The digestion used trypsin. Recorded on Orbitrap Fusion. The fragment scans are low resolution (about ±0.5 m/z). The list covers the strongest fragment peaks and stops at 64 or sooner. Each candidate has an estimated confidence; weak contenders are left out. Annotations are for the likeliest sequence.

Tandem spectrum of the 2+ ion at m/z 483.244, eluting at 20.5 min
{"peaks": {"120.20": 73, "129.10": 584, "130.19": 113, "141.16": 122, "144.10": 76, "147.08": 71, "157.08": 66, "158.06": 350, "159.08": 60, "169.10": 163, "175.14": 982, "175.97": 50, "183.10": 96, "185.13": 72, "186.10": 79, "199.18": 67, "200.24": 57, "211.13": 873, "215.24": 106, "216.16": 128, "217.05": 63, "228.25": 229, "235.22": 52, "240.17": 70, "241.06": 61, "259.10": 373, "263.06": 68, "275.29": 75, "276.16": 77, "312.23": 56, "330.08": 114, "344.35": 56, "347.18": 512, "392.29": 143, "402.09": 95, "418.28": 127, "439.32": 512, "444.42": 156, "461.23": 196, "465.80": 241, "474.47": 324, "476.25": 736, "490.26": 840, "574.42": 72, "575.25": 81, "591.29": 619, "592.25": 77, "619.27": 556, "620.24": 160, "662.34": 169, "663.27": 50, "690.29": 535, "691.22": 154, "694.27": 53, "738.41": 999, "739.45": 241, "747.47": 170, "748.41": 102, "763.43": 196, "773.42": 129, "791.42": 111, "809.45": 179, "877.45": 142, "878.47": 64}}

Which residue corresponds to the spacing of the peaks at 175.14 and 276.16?
The observed gap, 101.02, agrees with the residue mass of threonine (T), 101.05.

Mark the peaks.
175.14 y1 +R, 276.16 y2 +T, 347.18 y3 +A, 476.25 y4 +E, 591.29 y5 +D, 738.41 y6 +F, 228.25 b2 +AR, 490.26 b4 +FD, 619.27 b5 +E, 690.29 b6 +A, 791.42 b7 +T, 157.08 y1-H2O, 158.06 y1-NH3, 877.45 y7-NH3, 211.13 b2-NH3, 773.42 b7-H2O, 662.34 a6, 763.43 a7, 474.47 prec-H2O^2, 120.20 imm F, 592.25 y5 13C, 620.24 b5 13C, 691.22 b6 13C, 739.45 y6 13C, 878.47 y7-NH3 13C

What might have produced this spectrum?
ARFDEATR, probability 0.99

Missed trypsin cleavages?
Cleavage did not occur after R2; the total is 1.

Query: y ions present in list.
y1, y2, y3, y4, y5 and y6.